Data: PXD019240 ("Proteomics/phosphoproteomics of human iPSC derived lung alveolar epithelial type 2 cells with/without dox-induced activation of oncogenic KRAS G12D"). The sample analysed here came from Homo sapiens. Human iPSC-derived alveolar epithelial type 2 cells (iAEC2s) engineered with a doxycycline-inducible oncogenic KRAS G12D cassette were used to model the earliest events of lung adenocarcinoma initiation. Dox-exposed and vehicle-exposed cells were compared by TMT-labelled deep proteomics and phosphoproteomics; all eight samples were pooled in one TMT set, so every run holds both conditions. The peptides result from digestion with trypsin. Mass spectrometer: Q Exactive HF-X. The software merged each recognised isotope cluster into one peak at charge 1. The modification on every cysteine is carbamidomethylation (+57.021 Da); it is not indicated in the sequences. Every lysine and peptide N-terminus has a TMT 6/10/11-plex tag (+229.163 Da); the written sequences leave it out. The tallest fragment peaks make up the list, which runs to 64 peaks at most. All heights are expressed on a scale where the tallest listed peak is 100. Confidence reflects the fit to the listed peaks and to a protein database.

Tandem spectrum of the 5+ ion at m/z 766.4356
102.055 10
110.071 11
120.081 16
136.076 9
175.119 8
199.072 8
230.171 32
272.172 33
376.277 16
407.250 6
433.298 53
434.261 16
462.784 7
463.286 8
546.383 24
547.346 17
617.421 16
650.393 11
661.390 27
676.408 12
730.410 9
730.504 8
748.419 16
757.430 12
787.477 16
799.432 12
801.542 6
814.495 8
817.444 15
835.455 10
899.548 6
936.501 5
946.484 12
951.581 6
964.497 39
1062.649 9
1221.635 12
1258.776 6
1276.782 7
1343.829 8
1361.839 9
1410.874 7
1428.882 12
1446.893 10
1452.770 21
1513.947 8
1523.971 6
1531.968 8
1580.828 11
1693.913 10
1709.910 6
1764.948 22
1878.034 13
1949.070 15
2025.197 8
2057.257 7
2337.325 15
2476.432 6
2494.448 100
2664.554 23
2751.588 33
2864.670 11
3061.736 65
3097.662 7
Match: GFLNSSELSGLPAGPDREGSLKDQLALAIGK, probability 99%
Chemical formula: C161[13C]12H286N41[15N]3O52
Explained intensity: 54%
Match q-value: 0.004
Protein match: Elongation factor Ts, mitochondrial (TSFM, P43897)
Species: Homo sapiens
Order not shown by the fragments: G1-F2, P12-D16, R17-L25
Interpreted peaks: 102.055 -> imm. E | 120.081 -> imm. F | 230.171 -> cleaved tag | 376.277 -> y1 | 433.298 -> y2 | 434.261 -> b2 | 546.383 -> y3 | 547.346 -> b3 | 617.421 -> y4 | 661.390 -> b4 | 730.410 -> b5-H2O | 730.504 -> y5 | 748.419 -> b5 | 801.542 -> y6 | 817.444 -> b6-H2O | 835.455 -> b6 | 936.501 -> a7 | 946.484 -> b7-H2O | 964.497 -> b7 | 1221.635 -> b10 | 2057.257 -> y15 | 2476.432 -> y20-H2O | 2494.448 -> y20 | 2664.554 -> y22 | 2751.588 -> y23 | 2864.670 -> y24